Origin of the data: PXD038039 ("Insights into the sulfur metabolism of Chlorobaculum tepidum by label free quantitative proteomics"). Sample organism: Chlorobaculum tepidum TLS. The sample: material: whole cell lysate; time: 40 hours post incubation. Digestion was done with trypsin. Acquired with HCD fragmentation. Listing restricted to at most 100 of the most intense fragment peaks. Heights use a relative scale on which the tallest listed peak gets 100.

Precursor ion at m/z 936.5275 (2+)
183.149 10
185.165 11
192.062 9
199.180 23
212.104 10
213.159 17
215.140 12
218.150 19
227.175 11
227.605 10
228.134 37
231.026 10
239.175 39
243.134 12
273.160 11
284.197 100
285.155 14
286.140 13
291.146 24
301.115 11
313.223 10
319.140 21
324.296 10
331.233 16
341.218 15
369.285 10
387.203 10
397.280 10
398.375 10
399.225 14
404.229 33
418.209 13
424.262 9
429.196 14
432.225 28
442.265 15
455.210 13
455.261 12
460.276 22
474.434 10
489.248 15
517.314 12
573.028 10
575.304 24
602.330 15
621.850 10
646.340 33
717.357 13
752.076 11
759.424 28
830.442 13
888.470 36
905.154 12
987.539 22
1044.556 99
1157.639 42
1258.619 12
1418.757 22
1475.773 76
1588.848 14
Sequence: VAIIGGGFIGVELADELAK
How sure: very high
Mods: none | Elemental formula: C86H142N20O26 | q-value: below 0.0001 | Protein match: NADH oxidase, putative (CT2078, Q8KAS7) | Residues: 147-165 | Taxon: Chlorobaculum tepidum | Precursor neutral mass: 1871.040 Da | Order not fixed by the main ion series: V1-I3, G6-F8, A18-K19
Annotation: 199.180 internal II-28, 215.140 internal EL-28, 218.150 y2, 227.175 internal II, 228.134 internal IGG, 243.134 internal EL, 284.197 b3, 285.155 internal IGGG, 286.140 internal GVE, 313.223 y3-18, 319.140 internal GGGF, 331.233 y3, 341.218 internal IIGG, 369.285 a4, 397.280 b4, 399.225 internal IGVE, 429.196 internal ELAD, 442.265 y4-18, 460.276 y4, 575.304 y5, 646.340 y6, 759.424 y7, 888.470 y8, 987.539 y9, 1044.556 y10, 1157.639 y11, 1418.757 y14, 1475.773 y15, 1588.848 y16